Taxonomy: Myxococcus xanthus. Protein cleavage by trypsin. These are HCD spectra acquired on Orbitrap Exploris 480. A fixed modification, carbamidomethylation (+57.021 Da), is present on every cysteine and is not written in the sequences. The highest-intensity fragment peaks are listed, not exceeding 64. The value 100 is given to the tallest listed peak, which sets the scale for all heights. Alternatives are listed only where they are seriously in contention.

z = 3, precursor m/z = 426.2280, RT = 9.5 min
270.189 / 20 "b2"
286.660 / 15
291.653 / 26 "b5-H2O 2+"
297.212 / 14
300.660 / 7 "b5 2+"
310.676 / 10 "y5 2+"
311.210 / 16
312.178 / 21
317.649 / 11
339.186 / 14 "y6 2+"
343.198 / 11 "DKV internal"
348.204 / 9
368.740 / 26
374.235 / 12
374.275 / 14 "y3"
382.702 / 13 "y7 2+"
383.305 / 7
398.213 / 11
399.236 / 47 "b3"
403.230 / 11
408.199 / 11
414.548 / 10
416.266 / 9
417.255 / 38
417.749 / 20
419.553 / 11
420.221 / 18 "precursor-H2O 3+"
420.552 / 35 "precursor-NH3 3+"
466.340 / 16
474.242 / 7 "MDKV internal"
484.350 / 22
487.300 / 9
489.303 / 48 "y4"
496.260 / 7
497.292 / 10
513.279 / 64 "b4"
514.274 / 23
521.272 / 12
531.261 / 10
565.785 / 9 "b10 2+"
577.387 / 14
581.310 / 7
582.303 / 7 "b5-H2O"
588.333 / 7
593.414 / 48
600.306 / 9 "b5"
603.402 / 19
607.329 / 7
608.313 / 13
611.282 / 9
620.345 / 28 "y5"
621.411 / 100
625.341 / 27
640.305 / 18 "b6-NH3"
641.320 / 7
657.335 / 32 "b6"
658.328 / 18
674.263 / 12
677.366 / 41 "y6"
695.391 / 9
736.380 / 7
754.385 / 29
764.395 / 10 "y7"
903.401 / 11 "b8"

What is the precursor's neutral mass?
Take the m/z, subtract 1.00728, multiply what remains by 3, and you get 1275.662 Da.

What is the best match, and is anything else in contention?
RIENSGMDKVK (almost certain)

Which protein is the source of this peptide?
DNA-directed RNA polymerase subunit beta' (rpoC, Q1D7U2), residues 862 to 872.